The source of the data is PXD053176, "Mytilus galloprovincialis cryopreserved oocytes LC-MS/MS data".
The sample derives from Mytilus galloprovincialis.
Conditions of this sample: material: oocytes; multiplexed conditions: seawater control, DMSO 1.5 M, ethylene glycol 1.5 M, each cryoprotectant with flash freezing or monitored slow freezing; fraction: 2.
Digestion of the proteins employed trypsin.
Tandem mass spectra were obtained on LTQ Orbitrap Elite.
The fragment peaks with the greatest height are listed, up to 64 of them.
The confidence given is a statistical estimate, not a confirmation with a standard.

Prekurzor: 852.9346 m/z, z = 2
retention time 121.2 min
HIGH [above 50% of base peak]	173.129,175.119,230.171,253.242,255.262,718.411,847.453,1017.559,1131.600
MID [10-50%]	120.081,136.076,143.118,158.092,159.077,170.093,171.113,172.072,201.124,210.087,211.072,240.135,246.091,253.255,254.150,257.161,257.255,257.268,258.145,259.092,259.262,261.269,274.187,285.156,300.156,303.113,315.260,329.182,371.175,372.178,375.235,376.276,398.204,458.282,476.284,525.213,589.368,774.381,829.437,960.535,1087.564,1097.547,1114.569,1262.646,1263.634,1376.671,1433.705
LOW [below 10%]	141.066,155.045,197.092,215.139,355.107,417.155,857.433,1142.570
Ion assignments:
1131.600	y10
847.453	y7
1017.559	y9
175.119	y1
718.411	y6
173.129	internal SI-CO
1433.705	y13
589.368	y5
172.072	internal GN
285.156	internal IGN
171.113	internal IG
259.092	internal EE
476.284	y4
375.235	y3
303.113	internal GNM
257.161	y2-NH3
201.124	internal SI
1262.646	y11
1114.569	y10-NH3
274.187	y2
254.150	b3-H2O
960.535	y8
372.178	internal IEE
240.135	internal SIG-H2O
829.437	y7-H2O
246.091	internal NM
159.077	b2
158.092	y1-NH3
258.145	internal SIG
143.118	internal IG-CO
329.182	b4
300.156	internal GIE
417.155	internal GNMN
215.139	internal IT
141.066	b2-H2O
Call: ASIGNMNGIEEITTVR
P(correct): 0.99
From protein: VWFD domain-containing protein (MGAL_10B092382A, A0A8B6HNF8) | Residues: 1478-1493 | Organism: Mytilus galloprovincialis | Residues whose order the peaks leave open: A1-S2